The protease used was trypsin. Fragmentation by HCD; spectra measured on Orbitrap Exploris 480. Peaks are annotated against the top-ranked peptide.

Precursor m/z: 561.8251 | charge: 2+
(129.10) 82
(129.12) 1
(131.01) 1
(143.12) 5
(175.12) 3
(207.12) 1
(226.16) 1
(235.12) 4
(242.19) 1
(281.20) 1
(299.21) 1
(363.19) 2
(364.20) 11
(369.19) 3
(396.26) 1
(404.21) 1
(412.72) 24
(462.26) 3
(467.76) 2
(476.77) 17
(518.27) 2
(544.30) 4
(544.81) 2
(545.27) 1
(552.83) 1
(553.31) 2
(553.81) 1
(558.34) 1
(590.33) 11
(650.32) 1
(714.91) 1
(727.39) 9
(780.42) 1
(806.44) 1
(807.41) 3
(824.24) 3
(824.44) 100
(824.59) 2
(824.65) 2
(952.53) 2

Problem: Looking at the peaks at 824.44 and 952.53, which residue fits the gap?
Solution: The gap comes to 128.09. The residue that fits is lysine (K), residue mass 128.09.

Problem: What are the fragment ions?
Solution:
* 143.12 = a2
* 175.12 = y1
* 207.12 = PH-CO internal
* 226.16 = KP internal
* 235.12 = PH internal
* 242.19 = LK internal
* 281.20 = b3-H2O
* 299.21 = b3
* 364.20 = y6^2
* 396.26 = b4
* 404.21 = y7-NH3^2
* 412.72 = y7^2
* 467.76 = y8-H2O^2
* 476.77 = y8^2
* 552.83 = precursor-H2O^2
* 553.31 = precursor-NH3^2
* 590.33 = y5
* 727.39 = y6
* 806.44 = y7-H2O
* 807.41 = y7-NH3
* 824.44 = y7
* 952.53 = y8

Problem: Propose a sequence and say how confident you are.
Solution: GLKPHQVTSR, very strong

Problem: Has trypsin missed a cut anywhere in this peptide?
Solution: There are none.

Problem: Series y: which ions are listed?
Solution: y1, y5, y6, y7 and y8.